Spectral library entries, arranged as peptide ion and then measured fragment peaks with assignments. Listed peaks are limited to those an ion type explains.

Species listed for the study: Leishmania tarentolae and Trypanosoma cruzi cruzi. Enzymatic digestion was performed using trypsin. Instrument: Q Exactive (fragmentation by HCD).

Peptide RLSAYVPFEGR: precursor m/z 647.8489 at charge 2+
(102.055,9) [E immonium]
(112.087,18) [R-NH3 immonium]
(120.081,15) [F immonium]
(131.082,5) [SA-CO internal]
(136.076,17) [Y immonium]
(157.108,26) [y1-H2O]
(158.092,16) [y1-NH3]
(159.076,6) [SA internal]
(175.119,43) [y1]
(215.114,10) [y2-NH3]
(232.140,100) [y2]
(253.164,6) [b2-NH3]
(374.171,9) [PFE internal]
(574.296,7) [b5-NH3]
(588.278,15) [y5-NH3]
(591.323,15) [b5]
(605.309,19) [y5]
(638.848,9) [prec-H2O 2+]
(639.336,63) [prec-NH3 2+]
(662.399,9) [a6]
(673.366,11) [b6-NH3]
(690.394,45) [b6]
(867.438,6) [y7]
(934.509,8) [b8]
(1025.501,23) [y9]
(1035.557,12) [a9]
(1046.525,7) [b9-NH3]
(1063.559,38) [b9]
(1120.585,11) [b10]
(1121.563,7) [y10-NH3]
(1138.589,30) [y10]
P(correct): 99%

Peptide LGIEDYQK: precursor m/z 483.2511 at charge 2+
(84.045,1) [E-H2O immonium]
(84.082,2) [K-NH3 immonium]
(86.097,100) [L/I immonium]
(101.071,2) [Q immonium]
(129.102,3) [y1-H2O]
(130.087,2) [y1-NH3]
(136.076,4) [Y immonium]
(143.118,6) [a2]
(147.113,3) [y1]
(171.113,8) [b2]
(215.139,1) [IE-CO internal]
(243.133,1) [IE internal]
(257.161,2) [y2-H2O]
(258.145,2) [y2-NH3]
(275.172,3) [y2]
(292.129,1) [YQ internal]
(415.184,1) [GIED internal]
(438.234,4) [y3]
(553.261,4) [y4]
(664.292,1) [y5-H2O]
(682.305,7) [y5]
(795.388,3) [y6]
(852.409,9) [y7]
P(correct): 99%

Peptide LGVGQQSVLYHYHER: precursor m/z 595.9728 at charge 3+
(129.102,65) [GV-CO internal]
(136.076,25) [Y immonium]
(143.118,31) [a2]
(157.098,33) [GV internal]
(157.109,7) [y1-H2O]
(159.113,8) [SV-CO internal]
(171.113,71) [b2]
(175.119,73) [y1]
(186.087,42) [GQ internal]
(187.108,8) [SV internal]
(198.088,7) [QS-H2O internal]
(214.119,11) [GVG internal]
(216.098,8) [QS internal]
(257.124,11) [QQ internal]
(270.181,13) [b3]
(285.156,11) [VGQ internal]
(297.155,7) [QSV-H2O internal]
(301.131,12) [YH internal]
(304.162,20) [y2]
(314.147,17) [GQQ internal]
(315.166,10) [QSV internal]
(327.204,6) [b4]
(342.178,6) [GVGQ internal]
(371.173,7) [y5 2+]
(401.178,9) [GQQS internal]
(441.219,43) [y3]
(500.249,8) [y7-H2O 2+]
(509.249,12) [y7 2+]
(602.297,14) [y9 2+]
(604.284,74) [y4]
(657.324,6) [y10-H2O 2+]
(657.814,17) [y10-NH3 2+]
(666.329,7) [y10 2+]
(721.847,9) [y11-NH3 2+]
(741.342,100) [y5]
(750.356,11) [y12-NH3 2+]
(758.867,31) [y12 2+]
(808.400,6) [y13 2+]
(836.918,18) [y14 2+]
(904.405,93) [y6]
(1017.489,85) [y7]
(1116.562,27) [y8]
(1203.591,44) [y9]
(1331.656,24) [y10]
P(correct): 99%

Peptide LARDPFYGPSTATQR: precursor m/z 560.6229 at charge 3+
(120.081,25) [F immonium]
(127.087,17) [GP-CO internal]
(136.076,100) [Y immonium]
(155.081,13) [GP internal]
(157.097,9) [PS-CO internal]
(157.134,4) [a2]
(175.119,16) [y1]
(185.092,9) [PS internal]
(224.103,5) [GPS-H2O internal]
(242.114,5) [GPS internal]
(303.176,5) [y2]
(341.230,4) [b3]
(380.701,9) [y7 2+]
(404.224,16) [y3]
(456.257,17) [b4]
(475.262,24) [y4]
(553.310,6) [b5]
(576.311,34) [y5]
(645.330,5) [y6-H2O]
(663.342,49) [y6]
(672.384,19) [a6]
(700.378,45) [b6]
(742.384,3) [y7-H2O]
(760.394,40) [y7]
(799.410,5) [y8-H2O]
(800.394,3) [y8-NH3]
(817.416,44) [y8]
(835.444,18) [a7]
(863.444,19) [b7]
(892.463,8) [a8]
(920.463,31) [b8]
(980.482,10) [y9]
P(correct): 99%